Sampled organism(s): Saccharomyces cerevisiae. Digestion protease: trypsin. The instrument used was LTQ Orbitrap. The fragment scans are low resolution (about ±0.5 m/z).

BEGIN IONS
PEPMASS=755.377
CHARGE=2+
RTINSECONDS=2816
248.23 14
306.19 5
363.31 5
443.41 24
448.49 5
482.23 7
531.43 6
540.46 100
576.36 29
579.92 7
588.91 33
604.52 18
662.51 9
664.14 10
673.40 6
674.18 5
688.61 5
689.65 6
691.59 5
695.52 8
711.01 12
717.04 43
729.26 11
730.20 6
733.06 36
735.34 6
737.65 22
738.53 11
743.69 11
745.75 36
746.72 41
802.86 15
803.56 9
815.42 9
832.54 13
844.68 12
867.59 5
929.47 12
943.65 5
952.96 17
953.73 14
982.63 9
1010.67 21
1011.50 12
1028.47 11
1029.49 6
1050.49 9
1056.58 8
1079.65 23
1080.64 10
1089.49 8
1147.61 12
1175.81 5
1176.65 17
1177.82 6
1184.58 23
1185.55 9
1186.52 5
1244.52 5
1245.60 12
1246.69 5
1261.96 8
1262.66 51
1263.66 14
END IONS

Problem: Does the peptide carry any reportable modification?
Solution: Yes. The peptide carries the following: a heavy SILAC label on K12.

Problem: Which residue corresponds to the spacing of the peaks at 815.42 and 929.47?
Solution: The match is asparagine (N): gap 114.05, residue mass 114.04.

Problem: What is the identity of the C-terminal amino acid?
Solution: Lysine (K)

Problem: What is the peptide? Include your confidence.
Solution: WFSEQHNVLDTK[Label:13C(6)] [0.99]

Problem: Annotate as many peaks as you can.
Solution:
306.19 → a(2)
482.23 → y(4)
579.92 → y(10)-H2O++
588.91 → y(10)++
662.51 → y(11)++
695.52 → y(6)
746.72 → precursor-H2O++
815.42 → b(6)
832.54 → y(7)
929.47 → b(7)
1028.47 → b(8)
1029.49 → b(8) M+1
1089.49 → y(9)
1176.65 → y(10)
1177.82 → y(10) M+1

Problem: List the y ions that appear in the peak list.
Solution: y4, y6, y7, y9, y10 and y11.

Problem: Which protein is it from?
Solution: Signal peptidase complex subunit 2 (SPC2, Q04969), residues 164 to 175.

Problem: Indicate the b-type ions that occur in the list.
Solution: b6, b7 and b8.